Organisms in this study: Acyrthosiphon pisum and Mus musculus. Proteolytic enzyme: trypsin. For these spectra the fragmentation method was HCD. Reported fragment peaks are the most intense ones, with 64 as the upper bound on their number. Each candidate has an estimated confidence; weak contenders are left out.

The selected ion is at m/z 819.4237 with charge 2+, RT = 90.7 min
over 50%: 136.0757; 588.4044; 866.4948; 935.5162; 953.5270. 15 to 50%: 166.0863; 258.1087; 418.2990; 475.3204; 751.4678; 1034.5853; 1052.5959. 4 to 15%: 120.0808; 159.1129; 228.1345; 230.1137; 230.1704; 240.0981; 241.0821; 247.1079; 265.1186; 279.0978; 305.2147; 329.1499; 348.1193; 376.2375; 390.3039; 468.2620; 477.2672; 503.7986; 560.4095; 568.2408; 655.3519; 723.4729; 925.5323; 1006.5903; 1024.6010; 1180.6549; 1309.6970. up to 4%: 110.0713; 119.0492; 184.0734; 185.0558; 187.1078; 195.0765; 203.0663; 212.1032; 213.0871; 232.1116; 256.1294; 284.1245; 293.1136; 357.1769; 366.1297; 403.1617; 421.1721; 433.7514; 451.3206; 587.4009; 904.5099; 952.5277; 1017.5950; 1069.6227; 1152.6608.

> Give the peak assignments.
y1 at 166.0863; y2 at 329.1499; b1 at 418.2990; b2 at 475.3204; b3 at 588.4044; b4 at 751.4678; b5 at 866.4948; b6 at 953.5270; b7 at 1052.5959; b8 at 1180.6549; b9 at 1309.6970; y4-H2O at 568.2408; b6-H2O at 935.5162; b7-H2O at 1034.5853; a1 at 390.3039; a3 at 560.4095; a4 at 723.4729; a6 at 925.5323; a7 at 1024.6010; a8 at 1152.6608; int. SV-CO at 159.1129; int. DS-H2O at 185.0558; int. SV at 187.1078; int. DS at 203.0663; int. VQ at 228.1345; int. QE-CO at 230.1137; int. QE-H2O at 240.0981; int. QE at 258.1087; int. EY-CO at 265.1186; int. YD at 279.0978; int. EY at 293.1136; int. YDS-H2O at 348.1193; int. VQE at 357.1769; int. YDS at 366.1297; int. QEY-H2O at 403.1617; int. QEY at 421.1721; imm F at 120.0808; imm Y at 136.0757; whole tag at 305.2147

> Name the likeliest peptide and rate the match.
{"(tmtpro)-IGLYDSVQEYF": "very high"}

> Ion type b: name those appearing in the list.
b1, b2, b3, b4, b5, b6, b7, b8 and b9.

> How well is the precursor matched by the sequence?
The error is +1.2 ppm relative to the theoretical m/z of 819.4227.